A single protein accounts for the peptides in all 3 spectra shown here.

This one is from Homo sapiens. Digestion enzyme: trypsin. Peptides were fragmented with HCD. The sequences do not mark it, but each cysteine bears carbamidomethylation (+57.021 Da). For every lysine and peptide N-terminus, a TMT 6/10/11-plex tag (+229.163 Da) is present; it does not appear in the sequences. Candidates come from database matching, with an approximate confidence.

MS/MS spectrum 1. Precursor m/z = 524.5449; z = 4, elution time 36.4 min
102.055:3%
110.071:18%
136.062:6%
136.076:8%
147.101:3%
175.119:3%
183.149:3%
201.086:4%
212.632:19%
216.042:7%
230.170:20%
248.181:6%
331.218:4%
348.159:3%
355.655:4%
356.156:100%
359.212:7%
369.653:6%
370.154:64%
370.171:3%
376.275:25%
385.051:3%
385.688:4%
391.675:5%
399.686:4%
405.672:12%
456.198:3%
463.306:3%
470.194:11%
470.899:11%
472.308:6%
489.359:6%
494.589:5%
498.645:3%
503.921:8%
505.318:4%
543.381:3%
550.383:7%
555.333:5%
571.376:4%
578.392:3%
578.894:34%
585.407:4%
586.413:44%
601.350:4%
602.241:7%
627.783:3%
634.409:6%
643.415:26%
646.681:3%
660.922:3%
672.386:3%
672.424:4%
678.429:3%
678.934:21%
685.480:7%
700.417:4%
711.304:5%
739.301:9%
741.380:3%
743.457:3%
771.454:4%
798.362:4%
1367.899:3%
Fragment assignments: 376.275 = y1 | 489.359 = y2 | 586.413 = y3 | 685.480 = y4 | 550.383 = y6++ | 578.894 = y7++ | 643.415 = y8++ | 678.934 = y9++ | 498.645 = y10+++ | 359.212 = b1 | 602.241 = b2 | 739.301 = b3 | 370.154 = b3++ | 405.672 = b4++ | 470.194 = b5++ | 470.899 = b8+++ | 503.921 = b9+++ | 634.409 = y8-H2O++ | 331.218 = a1 | 711.304 = a3 | 201.086 = internal AE | 472.308 = internal GGK | 571.376 = internal GGKV | 601.350 = internal EGGK | 102.055 = Imm-E | 110.071 = Imm-H | 136.076 = Imm-Y | 216.042 = Imm-Y(ph) | 230.170 = tag ion
Proposed sequence: EY[Phospho]HAEGGKVPIK (confidence 99%)

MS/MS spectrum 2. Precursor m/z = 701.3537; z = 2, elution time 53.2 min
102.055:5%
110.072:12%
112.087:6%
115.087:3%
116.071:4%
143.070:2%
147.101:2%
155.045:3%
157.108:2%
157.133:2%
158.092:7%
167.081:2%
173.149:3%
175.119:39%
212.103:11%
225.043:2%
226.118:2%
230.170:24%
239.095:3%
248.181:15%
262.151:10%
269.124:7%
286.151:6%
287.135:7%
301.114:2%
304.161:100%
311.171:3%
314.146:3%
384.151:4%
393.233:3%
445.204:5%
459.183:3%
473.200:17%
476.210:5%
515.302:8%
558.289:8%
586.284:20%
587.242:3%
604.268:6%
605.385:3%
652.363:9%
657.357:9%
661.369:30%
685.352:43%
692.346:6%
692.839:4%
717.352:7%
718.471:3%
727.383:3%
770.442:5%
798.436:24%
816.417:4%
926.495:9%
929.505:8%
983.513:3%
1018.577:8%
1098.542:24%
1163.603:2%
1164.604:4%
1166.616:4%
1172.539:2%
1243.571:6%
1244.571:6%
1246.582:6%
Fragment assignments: 175.119 = y1 | 304.161 = y2 | 476.210 = y4 | 604.268 = y5 | 717.352 = y6 | 816.417 = y7 | 929.505 = y8 | 473.200 = b1 | 586.284 = b2 | 685.352 = b3 | 798.436 = b4 | 926.495 = b5 | 983.513 = b6 | 1098.542 = b7 | 157.108 = y1-H2O | 158.092 = y1-NH3 | 286.151 = y2-H2O | 287.135 = y2-NH3 | 459.183 = y4-NH3 | 587.242 = y5-NH3 | 445.204 = a1 | 558.289 = a2 | 657.357 = a3 | 770.442 = a4 | 652.363 = prec-H3PO4++ | 692.346 = prec-H2O++ | 692.839 = prec-NH3++ | 301.114 = internal QGD | 102.055 = Imm-E | 112.087 = Imm-R-NH3 | 230.170 = tag ion
Proposed sequence: Y[Phospho]LVIQGDER (confidence 99%)

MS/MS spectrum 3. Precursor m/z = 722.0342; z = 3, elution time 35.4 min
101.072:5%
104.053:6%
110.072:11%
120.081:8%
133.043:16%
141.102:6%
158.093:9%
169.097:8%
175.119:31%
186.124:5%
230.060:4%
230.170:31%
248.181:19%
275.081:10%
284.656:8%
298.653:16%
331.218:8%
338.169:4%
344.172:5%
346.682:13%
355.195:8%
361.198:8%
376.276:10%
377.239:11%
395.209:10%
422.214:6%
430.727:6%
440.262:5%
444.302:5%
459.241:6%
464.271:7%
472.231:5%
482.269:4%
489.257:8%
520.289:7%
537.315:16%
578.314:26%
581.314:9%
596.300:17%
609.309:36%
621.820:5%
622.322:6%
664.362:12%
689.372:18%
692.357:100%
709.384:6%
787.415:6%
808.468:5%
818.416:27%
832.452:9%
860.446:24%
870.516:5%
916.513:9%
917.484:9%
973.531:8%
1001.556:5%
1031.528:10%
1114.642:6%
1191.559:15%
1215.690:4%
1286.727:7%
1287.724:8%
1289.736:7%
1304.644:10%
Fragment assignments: 175.119 = y1 | 361.198 = y2 | 489.257 = y3 | 689.372 = y5 | 818.416 = y6 | 917.484 = y7 | 1031.528 = y8 | 1191.559 = y9 | 1304.644 = y10 | 377.239 = b1 | 464.271 = b2 | 578.314 = b3 | 692.357 = b4 | 860.446 = b6 | 973.531 = b7 | 158.093 = y1-NH3 | 344.172 = y2-NH3 | 472.231 = y3-NH3 | 664.362 = a4 | 832.452 = a6 | 141.102 = internal PA-CO | 169.097 = internal PA | 275.081 = internal CN | 101.072 = Imm-Q | 120.081 = Imm-F | 133.043 = Imm-C(cam) | 230.170 = tag ion
Proposed sequence: FSNNPALCNVESIQWR (confidence 99%)
Likely also present: DNHLLGTFDLTGIPPAPR (3+, m/z 721.73): 440.262 = y4 | 459.241 = b2 | 537.315 = y5 | 596.300 = b3 | 709.384 = b4 | 808.468 = y8

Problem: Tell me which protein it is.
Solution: Epidermal growth factor receptor (EGFR, P00533).

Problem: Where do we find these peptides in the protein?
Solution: FSNNPALCNVESIQWR (150-165), EYHAEGGKVPIK (868-879), YLVIQGDER (978-986).

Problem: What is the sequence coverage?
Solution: Coverage: 37 of 1210 residues, 3%.